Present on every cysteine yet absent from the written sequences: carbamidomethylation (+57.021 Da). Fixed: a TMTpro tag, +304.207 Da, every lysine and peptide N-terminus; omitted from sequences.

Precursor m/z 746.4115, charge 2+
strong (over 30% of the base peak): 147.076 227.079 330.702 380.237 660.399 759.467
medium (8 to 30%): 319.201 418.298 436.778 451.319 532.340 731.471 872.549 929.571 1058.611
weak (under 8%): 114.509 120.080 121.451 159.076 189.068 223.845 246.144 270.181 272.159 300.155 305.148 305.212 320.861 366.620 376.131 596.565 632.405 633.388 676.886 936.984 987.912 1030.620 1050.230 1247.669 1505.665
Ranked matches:
- LNQVLGEMGVQ | 99%
Formula: C58[13C]7H111N15[15N]2O20S | Precursor error: -0.2 ppm | Matched intensity: 63% | Measured neutral mass: 1490.808 Da | Stretches of unproven order: M8-G9
Ions assigned:
* 147.076 = y1
* 246.144 = y2
* 418.298 = b1
* 532.340 = b2
* 660.399 = b3
* 759.467 = b4
* 872.549 = b5
* 929.571 = b6
* 1058.611 = b7
* 632.405 = a3
* 731.471 = a4
* 1030.620 = a7
* 189.068 = int. MG
* 270.181 = int. VLG
* 300.155 = int. LGE
* 305.212 = tag ion

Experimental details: Protease for the digest: trypsin. The data come from Orbitrap Exploris 480. Multiply charged fragments may be listed at their singly charged m/z, since the data were charge-deconvoluted.